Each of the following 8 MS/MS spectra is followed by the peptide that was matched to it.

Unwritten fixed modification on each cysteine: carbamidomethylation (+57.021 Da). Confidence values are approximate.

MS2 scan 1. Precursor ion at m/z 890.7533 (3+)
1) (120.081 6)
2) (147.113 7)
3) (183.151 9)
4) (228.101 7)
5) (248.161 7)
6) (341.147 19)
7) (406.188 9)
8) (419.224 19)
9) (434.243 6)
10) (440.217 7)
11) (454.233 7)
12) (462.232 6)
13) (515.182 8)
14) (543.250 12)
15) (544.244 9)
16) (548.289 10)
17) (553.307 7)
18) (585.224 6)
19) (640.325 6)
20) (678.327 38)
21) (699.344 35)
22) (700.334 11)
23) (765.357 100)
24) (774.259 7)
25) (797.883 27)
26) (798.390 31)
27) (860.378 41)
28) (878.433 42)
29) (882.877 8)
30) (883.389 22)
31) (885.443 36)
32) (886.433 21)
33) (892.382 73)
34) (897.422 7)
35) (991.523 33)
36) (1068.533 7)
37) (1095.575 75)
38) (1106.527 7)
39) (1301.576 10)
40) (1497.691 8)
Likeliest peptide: LPENVSLEEGAM(ox)CEPLSVGVHACR
Probability correct: 90%
Modifications: oxidation on M12; Share of listed intensity explained: 34%; Bond coverage: 10 of 23; Taxon: Arabidopsis thaliana
Fragment ions:
1) (120.081 6) "?"
2) (147.113 7) "?"
3) (183.151 9) "a2"
4) (228.101 7) "?"
5) (248.161 7) "?"
6) (341.147 19) "int(PEN)"
7) (406.188 9) "y3"
8) (419.224 19) "?"
9) (434.243 6) "?"
10) (440.217 7) "int(PENV)"
11) (454.233 7) "b4"
12) (462.232 6) "?"
13) (515.182 8) "?"
14) (543.250 12) "y4"
15) (544.244 9) "?"
16) (548.289 10) "y10++"
17) (553.307 7) "b5"
18) (585.224 6) "?"
19) (640.325 6) "b6"
20) (678.327 38) "?"
21) (699.344 35) "y6"
22) (700.334 11) "?"
23) (765.357 100) "?"
24) (774.259 7) "?"
25) (797.883 27) "?"
26) (798.390 31) "y7"
27) (860.378 41) "?"
28) (878.433 42) "?"
29) (882.877 8) "?"
30) (883.389 22) "?"
31) (885.443 36) "y8"
32) (886.433 21) "?"
33) (892.382 73) "?"
34) (897.422 7) "?"
35) (991.523 33) "?"
36) (1068.533 7) "b10"
37) (1095.575 75) "y10"
38) (1106.527 7) "?"
39) (1301.576 10) "?"
40) (1497.691 8) "?"

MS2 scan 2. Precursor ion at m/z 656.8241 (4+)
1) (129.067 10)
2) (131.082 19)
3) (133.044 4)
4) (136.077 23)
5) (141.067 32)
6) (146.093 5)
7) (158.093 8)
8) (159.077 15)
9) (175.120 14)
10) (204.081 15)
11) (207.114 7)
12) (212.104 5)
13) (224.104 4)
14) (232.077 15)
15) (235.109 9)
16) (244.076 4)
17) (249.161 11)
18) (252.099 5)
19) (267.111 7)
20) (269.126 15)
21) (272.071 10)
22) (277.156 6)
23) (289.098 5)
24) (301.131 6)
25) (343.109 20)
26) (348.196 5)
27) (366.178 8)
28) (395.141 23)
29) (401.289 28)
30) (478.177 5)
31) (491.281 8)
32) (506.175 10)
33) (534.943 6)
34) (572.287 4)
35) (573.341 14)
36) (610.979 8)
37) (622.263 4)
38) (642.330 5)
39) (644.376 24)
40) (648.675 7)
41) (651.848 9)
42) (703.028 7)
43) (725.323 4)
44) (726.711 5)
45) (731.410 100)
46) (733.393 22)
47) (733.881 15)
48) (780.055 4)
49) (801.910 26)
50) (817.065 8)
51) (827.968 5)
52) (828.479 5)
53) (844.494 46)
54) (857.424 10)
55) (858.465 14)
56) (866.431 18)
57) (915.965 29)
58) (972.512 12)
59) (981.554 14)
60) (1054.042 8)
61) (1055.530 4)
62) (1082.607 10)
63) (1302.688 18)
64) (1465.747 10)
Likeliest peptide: GTQCAYIVEHYGYTHLSAGDLLR
Probability correct: 99%
Modifications: only the fixed ones; Share of listed intensity explained: 81%; Bond coverage: 18 of 22
Fragment ions:
1) (129.067 10) "int(AG)"
2) (131.082 19) "a2"
3) (133.044 4) "immonium C(cam)"
4) (136.077 23) "immonium Y"
5) (141.067 32) "b2-H2O"
6) (146.093 5) "?"
7) (158.093 8) "y1-NH3"
8) (159.077 15) "b2"
9) (175.120 14) "y1"
10) (204.081 15) "int(CA-CO)"
11) (207.114 7) "int(AY-CO)"
12) (212.104 5) "?"
13) (224.104 4) "?"
14) (232.077 15) "int(CA)"
15) (235.109 9) "int(AY)"
16) (244.076 4) "?"
17) (249.161 11) "int(YI-CO)"
18) (252.099 5) "?"
19) (267.111 7) "int(EH)"
20) (269.126 15) "b3-H2O"
21) (272.071 10) "?"
22) (277.156 6) "int(YI)"
23) (289.098 5) "int(QC)"
24) (301.131 6) "int(HY)"
25) (343.109 20) "?"
26) (348.196 5) "int(AYI)"
27) (366.178 8) "int(VEH)"
28) (395.141 23) "int(CAY)"
29) (401.289 28) "y3"
30) (478.177 5) "?"
31) (491.281 8) "y9++"
32) (506.175 10) "?"
33) (534.943 6) "y14+++"
34) (572.287 4) "?"
35) (573.341 14) "y5"
36) (610.979 8) "y16+++"
37) (622.263 4) "?"
38) (642.330 5) "?"
39) (644.376 24) "y6"
40) (648.675 7) "y17+++"
41) (651.848 9) "y12++"
42) (703.028 7) "y18+++"
43) (725.323 4) "?"
44) (726.711 5) "y19+++"
45) (731.410 100) "y7"
46) (733.393 22) "?"
47) (733.881 15) "?"
48) (780.055 4) "y20+++"
49) (801.910 26) "y14++"
50) (817.065 8) "?"
51) (827.968 5) "?"
52) (828.479 5) "?"
53) (844.494 46) "y8"
54) (857.424 10) "y15-H2O++"
55) (858.465 14) "?"
56) (866.431 18) "y15++"
57) (915.965 29) "y16++"
58) (972.512 12) "y17++"
59) (981.554 14) "y9"
60) (1054.042 8) "y18++"
61) (1055.530 4) "?"
62) (1082.607 10) "y10"
63) (1302.688 18) "y12"
64) (1465.747 10) "y13"

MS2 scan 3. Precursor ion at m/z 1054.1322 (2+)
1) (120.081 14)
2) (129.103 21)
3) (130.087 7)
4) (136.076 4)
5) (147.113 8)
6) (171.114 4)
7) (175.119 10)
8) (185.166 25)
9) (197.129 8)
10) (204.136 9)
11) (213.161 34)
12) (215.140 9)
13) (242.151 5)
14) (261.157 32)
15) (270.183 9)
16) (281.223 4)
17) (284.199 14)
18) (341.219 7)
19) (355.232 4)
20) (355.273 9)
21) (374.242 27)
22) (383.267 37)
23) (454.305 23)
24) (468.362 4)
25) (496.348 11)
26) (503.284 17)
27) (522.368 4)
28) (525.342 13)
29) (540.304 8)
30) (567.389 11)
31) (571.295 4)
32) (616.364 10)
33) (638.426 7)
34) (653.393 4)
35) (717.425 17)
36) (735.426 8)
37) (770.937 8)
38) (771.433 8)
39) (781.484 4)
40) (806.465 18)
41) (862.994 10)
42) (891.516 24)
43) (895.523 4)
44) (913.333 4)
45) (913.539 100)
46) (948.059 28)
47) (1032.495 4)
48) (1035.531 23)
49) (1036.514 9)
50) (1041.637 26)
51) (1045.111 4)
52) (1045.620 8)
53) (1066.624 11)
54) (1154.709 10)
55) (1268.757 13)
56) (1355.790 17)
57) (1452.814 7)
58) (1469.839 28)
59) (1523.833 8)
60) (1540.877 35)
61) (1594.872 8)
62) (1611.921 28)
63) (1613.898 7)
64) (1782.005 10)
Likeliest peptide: VILGLAANSNLKPVTLELGGK
Probability correct: 99%
Modifications: none; Share of listed intensity explained: 83%; Bond coverage: 18 of 20
Fragment ions:
1) (120.081 14) "?"
2) (129.103 21) "y1-H2O"
3) (130.087 7) "y1-NH3"
4) (136.076 4) "?"
5) (147.113 8) "y1"
6) (171.114 4) "int(LG)"
7) (175.119 10) "?"
8) (185.166 25) "a2"
9) (197.129 8) "int(PV)"
10) (204.136 9) "y2"
11) (213.161 34) "b2"
12) (215.140 9) "int(TL)"
13) (242.151 5) "int(GLA)"
14) (261.157 32) "y3"
15) (270.183 9) "?"
16) (281.223 4) "?"
17) (284.199 14) "int(ILG)"
18) (341.219 7) "?"
19) (355.232 4) "?"
20) (355.273 9) "a4"
21) (374.242 27) "y4"
22) (383.267 37) "b4"
23) (454.305 23) "?"
24) (468.362 4) "?"
25) (496.348 11) "b5"
26) (503.284 17) "y5"
27) (522.368 4) "?"
28) (525.342 13) "?"
29) (540.304 8) "int(PVTLE)"
30) (567.389 11) "b6"
31) (571.295 4) "?"
32) (616.364 10) "y6"
33) (638.426 7) "b7"
34) (653.393 4) "int(PVTLEL)"
35) (717.425 17) "y7"
36) (735.426 8) "y14++"
37) (770.937 8) "y15++"
38) (771.433 8) "y15++ M+1"
39) (781.484 4) "?"
40) (806.465 18) "y16++"
41) (862.994 10) "y17++"
42) (891.516 24) "y18++"
43) (895.523 4) "y9-H2O"
44) (913.333 4) "?"
45) (913.539 100) "y9"
46) (948.059 28) "y19++"
47) (1032.495 4) "?"
48) (1035.531 23) "?"
49) (1036.514 9) "?"
50) (1041.637 26) "y10"
51) (1045.111 4) "parent-H2O++"
52) (1045.620 8) "parent-NH3++"
53) (1066.624 11) "b11"
54) (1154.709 10) "y11"
55) (1268.757 13) "y12"
56) (1355.790 17) "y13"
57) (1452.814 7) "y14-NH3"
58) (1469.839 28) "y14"
59) (1523.833 8) "y15-NH3"
60) (1540.877 35) "y15"
61) (1594.872 8) "y16-NH3"
62) (1611.921 28) "y16"
63) (1613.898 7) "?"
64) (1782.005 10) "y18"

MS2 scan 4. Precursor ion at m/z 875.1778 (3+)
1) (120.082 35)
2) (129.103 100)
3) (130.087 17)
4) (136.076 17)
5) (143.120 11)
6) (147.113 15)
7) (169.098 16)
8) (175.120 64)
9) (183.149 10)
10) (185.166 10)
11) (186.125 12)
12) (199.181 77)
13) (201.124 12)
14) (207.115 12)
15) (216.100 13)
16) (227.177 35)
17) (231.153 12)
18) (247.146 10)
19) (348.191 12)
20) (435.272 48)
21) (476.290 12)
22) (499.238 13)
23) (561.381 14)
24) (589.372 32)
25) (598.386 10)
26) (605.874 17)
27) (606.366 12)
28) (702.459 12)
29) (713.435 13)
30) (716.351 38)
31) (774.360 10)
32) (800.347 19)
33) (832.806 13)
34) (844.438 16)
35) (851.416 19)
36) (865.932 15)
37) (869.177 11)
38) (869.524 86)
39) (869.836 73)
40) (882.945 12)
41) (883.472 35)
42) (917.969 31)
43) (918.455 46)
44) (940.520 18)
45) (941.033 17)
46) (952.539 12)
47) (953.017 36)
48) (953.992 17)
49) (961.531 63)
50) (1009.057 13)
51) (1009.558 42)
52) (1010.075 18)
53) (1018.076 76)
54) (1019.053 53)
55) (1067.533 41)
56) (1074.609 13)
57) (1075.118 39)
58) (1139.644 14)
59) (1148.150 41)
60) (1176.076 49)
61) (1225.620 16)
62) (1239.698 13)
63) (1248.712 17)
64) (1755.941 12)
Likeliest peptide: KTVFIIGATNRPDIIDSALLRPGR
Probability correct: 90%
Modifications: none; Share of listed intensity explained: 39%; Bond coverage: 8 of 23
Fragment ions:
1) (120.082 35) "immonium F"
2) (129.103 100) "?"
3) (130.087 17) "?"
4) (136.076 17) "?"
5) (143.120 11) "?"
6) (147.113 15) "?"
7) (169.098 16) "?"
8) (175.120 64) "y1"
9) (183.149 10) "?"
10) (185.166 10) "?"
11) (186.125 12) "?"
12) (199.181 77) "?"
13) (201.124 12) "?"
14) (207.115 12) "?"
15) (216.100 13) "?"
16) (227.177 35) "?"
17) (231.153 12) "?"
18) (247.146 10) "?"
19) (348.191 12) "int(TVF)"
20) (435.272 48) "y8++"
21) (476.290 12) "b4"
22) (499.238 13) "?"
23) (561.381 14) "a5"
24) (589.372 32) "b5"
25) (598.386 10) "y5"
26) (605.874 17) "y11++"
27) (606.366 12) "?"
28) (702.459 12) "b6"
29) (713.435 13) "?"
30) (716.351 38) "?"
31) (774.360 10) "?"
32) (800.347 19) "?"
33) (832.806 13) "?"
34) (844.438 16) "?"
35) (851.416 19) "?"
36) (865.932 15) "?"
37) (869.177 11) "parent-H2O+++"
38) (869.524 86) "y8"
39) (869.836 73) "?"
40) (882.945 12) "?"
41) (883.472 35) "?"
42) (917.969 31) "?"
43) (918.455 46) "?"
44) (940.520 18) "?"
45) (941.033 17) "?"
46) (952.539 12) "y18-H2O++"
47) (953.017 36) "y18-NH3++"
48) (953.992 17) "?"
49) (961.531 63) "y18++"
50) (1009.057 13) "y19-H2O++"
51) (1009.558 42) "y19-NH3++"
52) (1010.075 18) "?"
53) (1018.076 76) "y19++"
54) (1019.053 53) "?"
55) (1067.533 41) "?"
56) (1074.609 13) "y20++"
57) (1075.118 39) "?"
58) (1139.644 14) "b21-NH3++"
59) (1148.150 41) "b21++"
60) (1176.076 49) "?"
61) (1225.620 16) "?"
62) (1239.698 13) "y23-NH3++"
63) (1248.712 17) "?"
64) (1755.941 12) "?"

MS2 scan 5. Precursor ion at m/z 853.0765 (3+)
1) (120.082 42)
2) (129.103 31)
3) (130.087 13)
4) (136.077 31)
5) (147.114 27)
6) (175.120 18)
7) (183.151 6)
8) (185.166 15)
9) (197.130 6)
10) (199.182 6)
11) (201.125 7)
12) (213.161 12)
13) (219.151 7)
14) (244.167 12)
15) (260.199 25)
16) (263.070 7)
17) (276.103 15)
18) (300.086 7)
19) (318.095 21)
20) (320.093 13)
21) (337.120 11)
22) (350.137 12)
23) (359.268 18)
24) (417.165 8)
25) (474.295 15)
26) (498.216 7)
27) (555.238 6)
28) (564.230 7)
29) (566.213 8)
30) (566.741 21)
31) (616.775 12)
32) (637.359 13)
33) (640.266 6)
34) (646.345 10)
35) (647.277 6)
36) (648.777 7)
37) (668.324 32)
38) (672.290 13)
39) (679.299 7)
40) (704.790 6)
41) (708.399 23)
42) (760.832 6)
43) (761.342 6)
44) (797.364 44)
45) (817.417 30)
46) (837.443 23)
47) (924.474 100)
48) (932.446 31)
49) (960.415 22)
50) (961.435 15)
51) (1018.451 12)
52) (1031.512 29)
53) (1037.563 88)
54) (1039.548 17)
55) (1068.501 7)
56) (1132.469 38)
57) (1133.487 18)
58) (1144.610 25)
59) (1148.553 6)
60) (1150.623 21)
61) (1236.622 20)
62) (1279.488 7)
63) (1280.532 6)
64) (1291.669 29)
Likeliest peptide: M(ox)VHNGIEYGDM(ox)QLISEAYDVLK
Probability correct: 99%
Modifications: oxidation on M1 and oxidation on M11; Share of listed intensity explained: 57%; Bond coverage: 16 of 21
Fragment ions:
1) (120.082 42) "?"
2) (129.103 31) "y1-H2O"
3) (130.087 13) "y1-NH3"
4) (136.077 31) "immonium Y"
5) (147.114 27) "y1"
6) (175.120 18) "?"
7) (183.151 6) "?"
8) (185.166 15) "int(VL-CO)"
9) (197.130 6) "?"
10) (199.182 6) "?"
11) (201.125 7) "int(IS)"
12) (213.161 12) "int(VL)"
13) (219.151 7) "?"
14) (244.167 12) "?"
15) (260.199 25) "y2"
16) (263.070 7) "int(DM(ox))"
17) (276.103 15) "int(M(ox)Q)"
18) (300.086 7) "?"
19) (318.095 21) "?"
20) (320.093 13) "int(GDM(ox))"
21) (337.120 11) "?"
22) (350.137 12) "int(EYG)"
23) (359.268 18) "y3"
24) (417.165 8) "?"
25) (474.295 15) "y4"
26) (498.216 7) "b4"
27) (555.238 6) "b5"
28) (564.230 7) "?"
29) (566.213 8) "?"
30) (566.741 21) "b10++"
31) (616.775 12) "?"
32) (637.359 13) "y5"
33) (640.266 6) "b11++"
34) (646.345 10) "?"
35) (647.277 6) "?"
36) (648.777 7) "?"
37) (668.324 32) "b6"
38) (672.290 13) "?"
39) (679.299 7) "?"
40) (704.790 6) "?"
41) (708.399 23) "y6"
42) (760.832 6) "b13++"
43) (761.342 6) "?"
44) (797.364 44) "b7"
45) (817.417 30) "?"
46) (837.443 23) "y7"
47) (924.474 100) "y8"
48) (932.446 31) "?"
49) (960.415 22) "b8"
50) (961.435 15) "?"
51) (1018.451 12) "?"
52) (1031.512 29) "?"
53) (1037.563 88) "y9"
54) (1039.548 17) "?"
55) (1068.501 7) "?"
56) (1132.469 38) "b10"
57) (1133.487 18) "?"
58) (1144.610 25) "?"
59) (1148.553 6) "?"
60) (1150.623 21) "?"
61) (1236.622 20) "?"
62) (1279.488 7) "?"
63) (1280.532 6) "?"
64) (1291.669 29) "?"

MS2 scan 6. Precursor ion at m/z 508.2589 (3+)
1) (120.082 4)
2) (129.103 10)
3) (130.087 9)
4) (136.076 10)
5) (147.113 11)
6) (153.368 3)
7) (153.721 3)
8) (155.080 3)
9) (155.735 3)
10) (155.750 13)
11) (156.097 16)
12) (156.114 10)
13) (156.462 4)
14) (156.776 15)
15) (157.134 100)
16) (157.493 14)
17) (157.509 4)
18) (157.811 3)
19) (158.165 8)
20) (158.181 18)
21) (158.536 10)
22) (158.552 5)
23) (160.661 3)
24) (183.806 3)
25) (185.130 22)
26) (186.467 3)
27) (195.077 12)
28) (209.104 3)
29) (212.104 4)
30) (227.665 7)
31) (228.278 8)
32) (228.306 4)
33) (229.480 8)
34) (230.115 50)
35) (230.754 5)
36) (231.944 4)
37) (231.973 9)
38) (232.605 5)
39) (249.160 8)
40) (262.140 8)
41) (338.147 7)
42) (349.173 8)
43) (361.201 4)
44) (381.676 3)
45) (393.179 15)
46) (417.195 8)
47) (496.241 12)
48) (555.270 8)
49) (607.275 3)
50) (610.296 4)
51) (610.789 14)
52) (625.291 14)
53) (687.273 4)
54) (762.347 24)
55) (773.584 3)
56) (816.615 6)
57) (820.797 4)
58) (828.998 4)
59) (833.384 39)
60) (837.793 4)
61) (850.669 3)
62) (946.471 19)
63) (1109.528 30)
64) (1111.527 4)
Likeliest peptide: AITQYIAHEFSDK
Probability correct: 99%
Modifications: none; Share of listed intensity explained: 64%; Bond coverage: 10 of 12; Taxon: Arabidopsis thaliana
Fragment ions:
1) (120.082 4) "immonium F"
2) (129.103 10) "y1-H2O"
3) (130.087 9) "y1-NH3"
4) (136.076 10) "immonium Y"
5) (147.113 11) "y1"
6) (153.368 3) "?"
7) (153.721 3) "?"
8) (155.080 3) "?"
9) (155.735 3) "?"
10) (155.750 13) "?"
11) (156.097 16) "?"
12) (156.114 10) "?"
13) (156.462 4) "?"
14) (156.776 15) "?"
15) (157.134 100) "a2"
16) (157.493 14) "?"
17) (157.509 4) "?"
18) (157.811 3) "?"
19) (158.165 8) "?"
20) (158.181 18) "?"
21) (158.536 10) "?"
22) (158.552 5) "?"
23) (160.661 3) "?"
24) (183.806 3) "?"
25) (185.130 22) "b2"
26) (186.467 3) "?"
27) (195.077 12) "?"
28) (209.104 3) "int(AH)"
29) (212.104 4) "int(TQ-H2O)"
30) (227.665 7) "?"
31) (228.278 8) "?"
32) (228.306 4) "?"
33) (229.480 8) "?"
34) (230.115 50) "int(TQ)"
35) (230.754 5) "?"
36) (231.944 4) "?"
37) (231.973 9) "?"
38) (232.605 5) "?"
39) (249.160 8) "?"
40) (262.140 8) "y2"
41) (338.147 7) "int(AHE)"
42) (349.173 8) "y3"
43) (361.201 4) "?"
44) (381.676 3) "y6++"
45) (393.179 15) "int(TQY)"
46) (417.195 8) "y7++"
47) (496.241 12) "y4"
48) (555.270 8) "y9++"
49) (607.275 3) "y5-H2O"
50) (610.296 4) "y10-H2O++"
51) (610.789 14) "y10-NH3++"
52) (625.291 14) "y5"
53) (687.273 4) "?"
54) (762.347 24) "y6"
55) (773.584 3) "?"
56) (816.615 6) "?"
57) (820.797 4) "?"
58) (828.998 4) "?"
59) (833.384 39) "y7"
60) (837.793 4) "?"
61) (850.669 3) "?"
62) (946.471 19) "y8"
63) (1109.528 30) "y9"
64) (1111.527 4) "?"

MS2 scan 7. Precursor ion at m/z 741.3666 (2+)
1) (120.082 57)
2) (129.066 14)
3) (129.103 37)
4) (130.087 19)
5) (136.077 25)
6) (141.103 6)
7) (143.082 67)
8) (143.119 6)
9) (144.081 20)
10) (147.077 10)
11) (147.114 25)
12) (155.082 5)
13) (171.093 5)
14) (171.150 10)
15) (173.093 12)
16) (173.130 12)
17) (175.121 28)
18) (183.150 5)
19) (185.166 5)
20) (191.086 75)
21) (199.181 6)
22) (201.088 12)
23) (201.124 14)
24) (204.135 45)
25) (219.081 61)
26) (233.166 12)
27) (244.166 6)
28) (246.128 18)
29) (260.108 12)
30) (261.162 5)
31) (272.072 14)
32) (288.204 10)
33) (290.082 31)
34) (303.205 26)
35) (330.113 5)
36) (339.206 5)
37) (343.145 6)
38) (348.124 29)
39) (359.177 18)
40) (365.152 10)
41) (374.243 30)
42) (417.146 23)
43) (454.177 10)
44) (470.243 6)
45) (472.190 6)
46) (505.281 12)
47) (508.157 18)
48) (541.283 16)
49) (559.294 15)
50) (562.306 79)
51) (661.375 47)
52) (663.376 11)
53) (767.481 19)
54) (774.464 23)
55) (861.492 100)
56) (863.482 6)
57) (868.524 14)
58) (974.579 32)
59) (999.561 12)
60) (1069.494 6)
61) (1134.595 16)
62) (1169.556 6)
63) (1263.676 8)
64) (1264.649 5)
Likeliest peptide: SMECISLVGMAVGK
Probability correct: 99%
Modifications: only the fixed ones; Share of listed intensity explained: 60%; Bond coverage: 12 of 13
Fragment ions:
1) (120.082 57) "?"
2) (129.066 14) "?"
3) (129.103 37) "y1-H2O"
4) (130.087 19) "y1-NH3"
5) (136.077 25) "?"
6) (141.103 6) "?"
7) (143.082 67) "?"
8) (143.119 6) "?"
9) (144.081 20) "?"
10) (147.077 10) "?"
11) (147.114 25) "y1"
12) (155.082 5) "?"
13) (171.093 5) "?"
14) (171.150 10) "?"
15) (173.093 12) "?"
16) (173.130 12) "int(IS-CO)"
17) (175.121 28) "?"
18) (183.150 5) "?"
19) (185.166 5) "?"
20) (191.086 75) "a2"
21) (199.181 6) "?"
22) (201.088 12) "?"
23) (201.124 14) "int(IS)"
24) (204.135 45) "y2"
25) (219.081 61) "b2"
26) (233.166 12) "?"
27) (244.166 6) "?"
28) (246.128 18) "?"
29) (260.108 12) "int(GMA)"
30) (261.162 5) "?"
31) (272.072 14) "int(EC-H2O)"
32) (288.204 10) "?"
33) (290.082 31) "int(EC)"
34) (303.205 26) "y3"
35) (330.113 5) "b3-H2O"
36) (339.206 5) "?"
37) (343.145 6) "?"
38) (348.124 29) "b3"
39) (359.177 18) "int(VGMA)"
40) (365.152 10) "?"
41) (374.243 30) "y4"
42) (417.146 23) "?"
43) (454.177 10) "?"
44) (470.243 6) "?"
45) (472.190 6) "?"
46) (505.281 12) "y5"
47) (508.157 18) "b4"
48) (541.283 16) "?"
49) (559.294 15) "y11-NH3++"
50) (562.306 79) "y6"
51) (661.375 47) "y7"
52) (663.376 11) "?"
53) (767.481 19) "?"
54) (774.464 23) "y8"
55) (861.492 100) "y9"
56) (863.482 6) "?"
57) (868.524 14) "?"
58) (974.579 32) "y10"
59) (999.561 12) "?"
60) (1069.494 6) "?"
61) (1134.595 16) "?"
62) (1169.556 6) "?"
63) (1263.676 8) "?"
64) (1264.649 5) "?"

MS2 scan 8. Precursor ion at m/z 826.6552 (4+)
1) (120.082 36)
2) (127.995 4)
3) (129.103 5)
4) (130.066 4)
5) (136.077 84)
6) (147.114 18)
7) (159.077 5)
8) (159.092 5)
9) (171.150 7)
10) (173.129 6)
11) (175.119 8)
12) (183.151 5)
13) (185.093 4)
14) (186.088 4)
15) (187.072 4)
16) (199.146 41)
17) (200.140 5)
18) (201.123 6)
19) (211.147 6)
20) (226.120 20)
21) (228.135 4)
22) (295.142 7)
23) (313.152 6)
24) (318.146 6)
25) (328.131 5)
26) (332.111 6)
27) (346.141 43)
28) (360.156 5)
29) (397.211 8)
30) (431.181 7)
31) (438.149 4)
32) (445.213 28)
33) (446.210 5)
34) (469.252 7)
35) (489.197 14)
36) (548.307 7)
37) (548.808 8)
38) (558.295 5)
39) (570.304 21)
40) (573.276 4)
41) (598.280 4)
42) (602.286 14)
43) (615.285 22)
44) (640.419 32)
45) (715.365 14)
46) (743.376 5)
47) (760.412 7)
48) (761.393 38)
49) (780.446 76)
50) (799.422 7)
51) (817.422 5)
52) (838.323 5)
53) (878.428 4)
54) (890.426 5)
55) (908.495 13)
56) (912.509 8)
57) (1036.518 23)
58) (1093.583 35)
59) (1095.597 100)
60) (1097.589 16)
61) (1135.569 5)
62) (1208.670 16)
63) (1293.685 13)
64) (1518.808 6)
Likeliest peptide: DAYPFDEIIYCNIGNPQSLGQQPITFFR
Probability correct: 90%
Modifications: only the fixed ones; Share of listed intensity explained: 39%; Bond coverage: 10 of 27
Fragment ions:
1) (120.082 36) "immonium F"
2) (127.995 4) "?"
3) (129.103 5) "?"
4) (130.066 4) "?"
5) (136.077 84) "immonium Y"
6) (147.114 18) "?"
7) (159.077 5) "a2"
8) (159.092 5) "?"
9) (171.150 7) "?"
10) (173.129 6) "?"
11) (175.119 8) "y1"
12) (183.151 5) "?"
13) (185.093 4) "?"
14) (186.088 4) "?"
15) (187.072 4) "b2"
16) (199.146 41) "?"
17) (200.140 5) "?"
18) (201.123 6) "?"
19) (211.147 6) "?"
20) (226.120 20) "?"
21) (228.135 4) "?"
22) (295.142 7) "int(PQS-H2O)"
23) (313.152 6) "int(PQS)"
24) (318.146 6) "?"
25) (328.131 5) "?"
26) (332.111 6) "?"
27) (346.141 43) "?"
28) (360.156 5) "int(PFD)"
29) (397.211 8) "?"
30) (431.181 7) "?"
31) (438.149 4) "?"
32) (445.213 28) "?"
33) (446.210 5) "?"
34) (469.252 7) "y3"
35) (489.197 14) "int(PFDE)"
36) (548.307 7) "?"
37) (548.808 8) "?"
38) (558.295 5) "?"
39) (570.304 21) "y4"
40) (573.276 4) "?"
41) (598.280 4) "?"
42) (602.286 14) "int(PFDEI)"
43) (615.285 22) "?"
44) (640.419 32) "?"
45) (715.365 14) "int(PFDEII)"
46) (743.376 5) "?"
47) (760.412 7) "?"
48) (761.393 38) "?"
49) (780.446 76) "y6"
50) (799.422 7) "?"
51) (817.422 5) "?"
52) (838.323 5) "b7"
53) (878.428 4) "?"
54) (890.426 5) "?"
55) (908.495 13) "y7"
56) (912.509 8) "?"
57) (1036.518 23) "?"
58) (1093.583 35) "y9"
59) (1095.597 100) "?"
60) (1097.589 16) "?"
61) (1135.569 5) "?"
62) (1208.670 16) "?"
63) (1293.685 13) "y11"
64) (1518.808 6) "y13"

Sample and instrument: The sample material stems from Arabidopsis thaliana. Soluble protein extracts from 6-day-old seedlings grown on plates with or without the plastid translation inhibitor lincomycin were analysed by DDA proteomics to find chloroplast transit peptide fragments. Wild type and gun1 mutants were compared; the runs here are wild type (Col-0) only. Protease used: trypsin. Measured on Q Exactive.